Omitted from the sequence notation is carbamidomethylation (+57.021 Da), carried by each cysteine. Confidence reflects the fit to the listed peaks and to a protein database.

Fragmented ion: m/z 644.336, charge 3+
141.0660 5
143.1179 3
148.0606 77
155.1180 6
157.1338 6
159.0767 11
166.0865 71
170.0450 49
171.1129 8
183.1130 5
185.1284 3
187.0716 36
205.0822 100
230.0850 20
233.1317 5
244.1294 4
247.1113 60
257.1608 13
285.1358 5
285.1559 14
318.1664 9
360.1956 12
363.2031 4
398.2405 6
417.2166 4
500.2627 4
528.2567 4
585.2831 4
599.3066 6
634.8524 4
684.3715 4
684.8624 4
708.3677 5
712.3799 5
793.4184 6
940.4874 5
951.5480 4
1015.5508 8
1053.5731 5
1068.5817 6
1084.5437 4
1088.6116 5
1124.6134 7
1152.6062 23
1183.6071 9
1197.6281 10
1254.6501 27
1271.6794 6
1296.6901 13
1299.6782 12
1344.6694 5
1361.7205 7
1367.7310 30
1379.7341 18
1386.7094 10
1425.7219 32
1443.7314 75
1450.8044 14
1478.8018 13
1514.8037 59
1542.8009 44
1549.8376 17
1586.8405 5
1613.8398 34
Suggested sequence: VM[Oxidation]IGEDKLIHFSGVALGE (99%)
Modifications: oxidation on M2
Calculated mass: 1929.9870 Da
Explained intensity: 67%
Bonds covered: 12 of 17
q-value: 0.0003
Source protein: T-complex protein 1 subunit beta (CCT2, P78371)
Protein positions: 352-369
Observed mass: 1929.986 Da
Residues whose order the peaks leave open: V1-M2, E5-I9
Assignments:
141.0660 5 none
143.1179 3 internal-IG-CO
148.0606 77 y1
155.1180 6 none
157.1338 6 internal-AL-CO
159.0767 11 none
166.0865 71 none
170.0450 49 none
171.1129 8 internal-IG
183.1130 5 b2-CH4SO
185.1284 3 internal-AL
187.0716 36 y2-H2O
205.0822 100 y2
230.0850 20 none
233.1317 5 none
244.1294 4 internal-DK
247.1113 60 b2
257.1608 13 none
285.1358 5 internal-HF
285.1559 14 none
318.1664 9 y3
360.1956 12 b3
363.2031 4 none
398.2405 6 none
417.2166 4 b4
500.2627 4 none
528.2567 4 none
585.2831 4 none
599.3066 6 none
634.8524 4 none
684.3715 4 y13-H2O²⁺
684.8624 4 none
708.3677 5 none
712.3799 5 none
793.4184 6 none
940.4874 5 none
951.5480 4 b9-CH4SO
1015.5508 8 b9
1053.5731 5 none
1068.5817 6 none
1084.5437 4 none
1088.6116 5 b10-CH4SO
1124.6134 7 y11-H2O
1152.6062 23 b10
1183.6071 9 none
1197.6281 10 none
1254.6501 27 none
1271.6794 6 a11
1296.6901 13 none
1299.6782 12 b11
1344.6694 5 none
1361.7205 7 none
1367.7310 30 y13-H2O
1379.7341 18 b13-CH4SO
1386.7094 10 b12
1425.7219 32 b13-H2O
1443.7314 75 b13
1450.8044 14 none
1478.8018 13 b14-CH4SO
1514.8037 59 a14
1542.8009 44 b14
1549.8376 17 b15-CH4SO
1586.8405 5 none
1613.8398 34 b15

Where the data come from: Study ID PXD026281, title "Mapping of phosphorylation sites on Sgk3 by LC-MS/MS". Sample from Homo sapiens. Sample conditions: strain: HEK 293T cells (expression host); material: purified recombinant Sgk3 protein; extract: GluC digest. Protease: Glu-C. MS used: Q Exactive. Fragments with a clear isotope pattern were recalculated as singly charged ions.